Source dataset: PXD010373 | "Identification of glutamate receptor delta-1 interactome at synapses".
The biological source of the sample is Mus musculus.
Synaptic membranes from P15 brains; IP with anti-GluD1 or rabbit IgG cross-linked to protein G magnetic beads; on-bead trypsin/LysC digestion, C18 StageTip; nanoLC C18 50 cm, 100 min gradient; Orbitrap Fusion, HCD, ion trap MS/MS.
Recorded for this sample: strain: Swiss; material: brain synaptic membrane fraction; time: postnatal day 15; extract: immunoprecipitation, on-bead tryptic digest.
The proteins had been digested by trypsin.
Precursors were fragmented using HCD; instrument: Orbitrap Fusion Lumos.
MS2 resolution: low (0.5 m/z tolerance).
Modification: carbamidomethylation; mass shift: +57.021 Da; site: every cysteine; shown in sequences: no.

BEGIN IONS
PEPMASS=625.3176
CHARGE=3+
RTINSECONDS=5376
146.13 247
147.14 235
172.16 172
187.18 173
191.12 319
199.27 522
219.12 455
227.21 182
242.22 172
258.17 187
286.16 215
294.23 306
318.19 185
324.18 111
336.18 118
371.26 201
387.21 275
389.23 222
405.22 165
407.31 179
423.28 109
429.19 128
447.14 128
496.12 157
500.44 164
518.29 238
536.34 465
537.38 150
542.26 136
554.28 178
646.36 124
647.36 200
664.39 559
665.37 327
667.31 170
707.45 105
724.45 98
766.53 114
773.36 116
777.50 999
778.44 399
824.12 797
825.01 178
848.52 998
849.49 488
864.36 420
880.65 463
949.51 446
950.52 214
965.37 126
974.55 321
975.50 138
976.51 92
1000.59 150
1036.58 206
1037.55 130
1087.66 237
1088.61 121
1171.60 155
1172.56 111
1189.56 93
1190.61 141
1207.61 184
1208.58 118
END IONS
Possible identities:
#1 MSSTFIGNSTAIQELFK: weak, 60%
#2 M[Oxidation]ASTFIGNSTAIQELFK: very weak, 25%
Different peptides fit this precursor.
Observed mass: 1872.931 Da
Fragment ions (first sequence):
- 147.14: y1
- 191.12: a2
- 219.12: b2
- 294.23: y2
- 407.31: y3
- 518.29: y4-18
- 536.34: y4
- 537.38: y4 iso1
- 554.28: b5
- 646.36: y5-18
- 647.36: y5-17
- 664.39: y5
- 667.31: b6
- 724.45: b7
- 777.50: y6
- 778.44: y6 iso1
- 848.52: y7
- 849.49: y7 iso1
- 864.36: b16^2
- 949.51: y8
- 950.52: y8 iso1
- 1036.58: y9
- 1037.55: y9 iso1
- 1190.61: y11-17
- 1207.61: y11
- 1208.58: y11 iso1